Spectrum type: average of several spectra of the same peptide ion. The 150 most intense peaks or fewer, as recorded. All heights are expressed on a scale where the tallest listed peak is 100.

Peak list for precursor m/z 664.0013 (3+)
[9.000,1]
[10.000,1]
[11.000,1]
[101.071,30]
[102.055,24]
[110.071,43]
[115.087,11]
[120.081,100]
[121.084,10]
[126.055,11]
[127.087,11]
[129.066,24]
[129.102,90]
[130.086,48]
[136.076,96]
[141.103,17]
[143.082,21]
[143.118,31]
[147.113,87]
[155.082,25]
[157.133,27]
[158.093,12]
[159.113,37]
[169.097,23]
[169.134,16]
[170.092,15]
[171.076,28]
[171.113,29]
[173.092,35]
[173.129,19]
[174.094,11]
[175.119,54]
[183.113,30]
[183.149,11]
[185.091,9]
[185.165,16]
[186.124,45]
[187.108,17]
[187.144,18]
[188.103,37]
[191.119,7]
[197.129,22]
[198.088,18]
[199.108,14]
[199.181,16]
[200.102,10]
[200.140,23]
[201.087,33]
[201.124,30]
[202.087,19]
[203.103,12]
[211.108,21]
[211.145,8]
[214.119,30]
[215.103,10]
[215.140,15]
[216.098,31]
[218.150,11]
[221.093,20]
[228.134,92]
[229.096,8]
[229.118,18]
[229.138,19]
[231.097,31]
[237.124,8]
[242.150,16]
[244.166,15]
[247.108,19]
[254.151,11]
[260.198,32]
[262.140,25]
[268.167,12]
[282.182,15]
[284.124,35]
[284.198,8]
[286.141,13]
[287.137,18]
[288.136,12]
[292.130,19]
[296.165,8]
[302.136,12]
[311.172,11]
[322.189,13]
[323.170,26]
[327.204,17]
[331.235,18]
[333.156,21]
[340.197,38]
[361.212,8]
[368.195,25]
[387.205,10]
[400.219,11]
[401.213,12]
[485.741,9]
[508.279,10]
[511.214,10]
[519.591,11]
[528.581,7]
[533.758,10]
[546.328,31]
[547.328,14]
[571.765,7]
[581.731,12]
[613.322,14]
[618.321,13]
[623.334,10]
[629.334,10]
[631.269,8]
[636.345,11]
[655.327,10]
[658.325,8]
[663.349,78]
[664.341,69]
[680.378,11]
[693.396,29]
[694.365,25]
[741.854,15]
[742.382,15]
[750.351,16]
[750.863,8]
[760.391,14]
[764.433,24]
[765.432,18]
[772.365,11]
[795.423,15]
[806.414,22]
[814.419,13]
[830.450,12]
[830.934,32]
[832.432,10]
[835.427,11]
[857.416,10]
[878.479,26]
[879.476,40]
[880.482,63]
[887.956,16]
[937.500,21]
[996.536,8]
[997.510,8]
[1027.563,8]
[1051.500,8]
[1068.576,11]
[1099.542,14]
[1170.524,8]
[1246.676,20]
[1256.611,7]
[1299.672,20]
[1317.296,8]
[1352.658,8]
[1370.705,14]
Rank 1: NTYGALASLELAQQFVDK + a sodium ion in place of a proton (+21.982 Da) (site open)
Estimated confidence: fairly high
Labelled peaks: 101.071: Imm-Q, 102.055: Imm-E, 120.081: Imm-F, 121.084: Imm-F isotope, 129.102: y1-H2O, 130.086: y1-NH3, 136.076: Imm-Y, 147.113: y1, 188.103: a2, 198.088: b2-H2O, 216.098: b2, 242.150: internal GAL, 284.124: y2, 292.130: internal YGA, 485.741: y8^2, 658.325: y5, 742.382: y13^2, 806.414: y15^2, 857.416: y7, 887.956: y16^2, 1099.542: y9, 1299.672: y11, 1352.658: y12-H2O, 1370.705: y12

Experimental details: Sample organism: Escherichia coli. Fragmentation was carried out by HCD.